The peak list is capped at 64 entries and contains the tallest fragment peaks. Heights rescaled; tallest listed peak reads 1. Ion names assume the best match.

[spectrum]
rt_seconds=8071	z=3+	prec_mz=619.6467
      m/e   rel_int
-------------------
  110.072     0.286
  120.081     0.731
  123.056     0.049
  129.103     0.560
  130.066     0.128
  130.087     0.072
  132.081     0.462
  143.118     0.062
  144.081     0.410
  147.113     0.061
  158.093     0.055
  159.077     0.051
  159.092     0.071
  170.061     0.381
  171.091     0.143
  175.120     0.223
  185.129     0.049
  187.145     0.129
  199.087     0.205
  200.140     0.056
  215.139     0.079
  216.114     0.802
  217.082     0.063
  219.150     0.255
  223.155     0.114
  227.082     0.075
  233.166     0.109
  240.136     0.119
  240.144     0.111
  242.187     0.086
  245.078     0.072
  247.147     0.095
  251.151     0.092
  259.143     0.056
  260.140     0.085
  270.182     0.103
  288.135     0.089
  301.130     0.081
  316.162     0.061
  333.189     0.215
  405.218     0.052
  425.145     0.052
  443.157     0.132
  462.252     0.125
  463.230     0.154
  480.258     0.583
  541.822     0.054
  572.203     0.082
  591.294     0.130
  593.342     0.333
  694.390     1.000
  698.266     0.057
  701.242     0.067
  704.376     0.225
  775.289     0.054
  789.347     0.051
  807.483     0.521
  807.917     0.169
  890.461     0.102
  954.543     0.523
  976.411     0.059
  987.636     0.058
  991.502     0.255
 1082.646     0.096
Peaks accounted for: y1 +R 175.120 | y3 +GT 333.189 | y4 +F 480.258 | y5 +I 593.342 | y6 +T 694.390 | y8 +FI 954.543 | y9 +K 1082.646 | y9 2+ 541.822 | b2 +[Carbamidomethyl]-WG 301.130 | b6 775.289 | y1-NH3 158.093 | y2-NH3 259.143 | y3-NH3 316.162 | y4-H2O 462.252 | y4-NH3 463.230 | a1 216.114 | internal-GT 159.077 | internal-IT-CO 187.145 | internal-IT 215.139 | internal-TD 217.082 | internal-DE 245.078 | imm F 120.081 | imm W 159.092
Sequence: [Carbamidomethyl]-WGTDEEKFITIFGTR
P(correct): 55%
Alternative assignments: WGTDEE[Carbamidomethyl]KFITIFGTR (confidence 10%)

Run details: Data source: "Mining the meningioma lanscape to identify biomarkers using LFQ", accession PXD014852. In terms of species, the sample is from Homo sapiens. Recorded for this sample: material: brain tumor tissue; clinical group: meningioma. Enzyme used for proteolysis: trypsin. Measured on Q Exactive (HCD).